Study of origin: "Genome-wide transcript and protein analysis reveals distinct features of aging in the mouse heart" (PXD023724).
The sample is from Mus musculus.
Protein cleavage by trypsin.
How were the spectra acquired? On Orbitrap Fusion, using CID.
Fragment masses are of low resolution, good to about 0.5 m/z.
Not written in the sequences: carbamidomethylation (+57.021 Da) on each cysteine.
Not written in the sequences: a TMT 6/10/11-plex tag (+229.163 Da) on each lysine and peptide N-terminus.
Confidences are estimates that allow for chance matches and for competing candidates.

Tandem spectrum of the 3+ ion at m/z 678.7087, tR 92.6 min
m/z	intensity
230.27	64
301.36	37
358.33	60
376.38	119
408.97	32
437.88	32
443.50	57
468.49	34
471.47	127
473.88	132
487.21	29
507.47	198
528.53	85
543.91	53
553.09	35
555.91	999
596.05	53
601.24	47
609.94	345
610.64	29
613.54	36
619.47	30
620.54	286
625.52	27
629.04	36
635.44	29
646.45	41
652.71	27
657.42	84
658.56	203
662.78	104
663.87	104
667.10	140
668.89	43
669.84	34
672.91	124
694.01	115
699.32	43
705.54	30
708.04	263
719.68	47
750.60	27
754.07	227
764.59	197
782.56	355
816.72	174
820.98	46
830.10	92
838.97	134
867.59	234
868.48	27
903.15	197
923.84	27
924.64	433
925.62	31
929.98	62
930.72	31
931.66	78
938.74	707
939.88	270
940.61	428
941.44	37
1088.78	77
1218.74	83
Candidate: AGIGPPSDASNPVLMK + a sodium ion in place of a proton (+21.982 Da) (site open) 0.90
From protein: Titin (Ttn, A2ASS6)
Protein's organism: Mus musculus
Measured neutral mass: 2033.104 Da
Ions assigned: {"301.36": "b1", "358.33": "b2", "376.38": "y1", "408.97": "y5(2+)", "443.50": "a3", "471.47": "b3", "473.88": "b8(2+)", "507.47": "y2", "528.53": "b4", "543.91": "b10-H2O(2+)", "553.09": "b10(2+)", "609.94": "b11(2+)", "613.54": "y9(2+)", "620.54": "y3", "625.52": "b5", "658.56": "b12(2+)", "672.91": "prec-H2O(3+)", "708.04": "b13(2+)", "719.68": "y4", "754.07": "y12(2+)", "764.59": "b14(2+)", "782.56": "y13(2+)", "816.72": "y5", "830.10": "b15(2+) or y14-H2O(2+)", "838.97": "y14(2+)", "867.59": "y15(2+)", "930.72": "y6", "1088.78": "y8", "1218.74": "b11"}